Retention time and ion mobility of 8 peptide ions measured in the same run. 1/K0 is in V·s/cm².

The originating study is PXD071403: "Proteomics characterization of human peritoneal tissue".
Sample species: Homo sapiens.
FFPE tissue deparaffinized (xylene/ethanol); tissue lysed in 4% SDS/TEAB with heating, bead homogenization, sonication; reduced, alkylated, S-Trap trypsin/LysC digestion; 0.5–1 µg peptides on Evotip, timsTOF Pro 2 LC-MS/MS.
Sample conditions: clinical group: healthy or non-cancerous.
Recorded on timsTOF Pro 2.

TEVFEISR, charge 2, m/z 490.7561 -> 1/K0 0.833, RT 32.8 min
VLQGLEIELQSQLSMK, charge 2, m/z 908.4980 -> 1/K0 1.200, RT 70.7 min
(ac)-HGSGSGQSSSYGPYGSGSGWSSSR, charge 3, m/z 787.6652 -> 1/K0 0.906, RT 22.3 min
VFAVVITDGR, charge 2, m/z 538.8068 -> 1/K0 0.866, RT 42.9 min
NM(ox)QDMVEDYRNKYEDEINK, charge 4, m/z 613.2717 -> 1/K0 0.864, RT 39.8 min
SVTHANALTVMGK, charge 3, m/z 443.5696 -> 1/K0 0.781, RT 20.1 min
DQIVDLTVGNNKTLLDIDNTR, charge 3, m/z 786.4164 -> 1/K0 0.955, RT 63.8 min
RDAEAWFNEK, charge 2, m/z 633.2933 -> 1/K0 0.916, RT 43.4 min